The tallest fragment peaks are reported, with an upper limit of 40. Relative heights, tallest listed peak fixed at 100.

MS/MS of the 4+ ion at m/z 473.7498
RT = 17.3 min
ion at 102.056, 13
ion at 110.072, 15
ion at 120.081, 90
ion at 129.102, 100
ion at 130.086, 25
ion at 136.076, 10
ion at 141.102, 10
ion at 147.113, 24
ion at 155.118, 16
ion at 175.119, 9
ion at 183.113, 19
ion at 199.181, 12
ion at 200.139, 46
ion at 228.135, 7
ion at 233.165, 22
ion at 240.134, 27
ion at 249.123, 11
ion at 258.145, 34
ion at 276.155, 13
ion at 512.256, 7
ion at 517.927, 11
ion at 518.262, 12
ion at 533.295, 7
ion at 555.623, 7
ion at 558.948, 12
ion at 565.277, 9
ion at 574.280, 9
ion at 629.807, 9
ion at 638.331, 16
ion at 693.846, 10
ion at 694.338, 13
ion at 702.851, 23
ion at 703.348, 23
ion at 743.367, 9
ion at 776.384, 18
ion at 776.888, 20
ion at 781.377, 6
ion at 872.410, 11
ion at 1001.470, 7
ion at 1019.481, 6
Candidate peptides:
#1 NLLFEKEREAEEKEK	near certain, 99%
Molecular formula: C82H134N22O29
Monoisotopic mass: 1890.9687 Da
Error: +0.7 ppm
Share of listed intensity explained: 71%
Bonds covered: 8 of 14
Taxon: Homo sapiens
Precursor neutral mass: 1890.970 Da
Residues the ladder does not order: N1-L2, E7-E11, E12-K13
Annotated peaks: y1 +K (147.113) | y2 +E (276.155) | y4 +EK (533.295) | y9^2+ (574.280) | y10^2+ +K (638.331) | y11^2+ +E (702.851) | y12^2+ +F (776.384) | y12^3+ (517.927) | y13^3+ +L (555.623) | b2 +NL (228.135) | y1-18 (129.102) | y1-17 (130.086) | y2-18 (258.145) | y9-18^2+ (565.277) | y11-18^2+ (693.846) | y11-17^2+ (694.338) | a2 (200.139) | immonium E (102.056) | immonium F (120.081) | y12^3+ iso1 (518.262) | y11^2+ iso1 (703.348) | y12^2+ iso1 (776.888)

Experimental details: The material is from Homo sapiens. Proteome study of primary human endothelial cells and fibroblasts activated with interleukin 1-beta, fractionated into secreted, cytoplasmic and nuclear proteins to define cell type-specific inflammatory signatures. This dataset holds the cytoplasmic fraction of stimulated dermal fibroblasts only. The protease used was trypsin. The fragments were produced by HCD.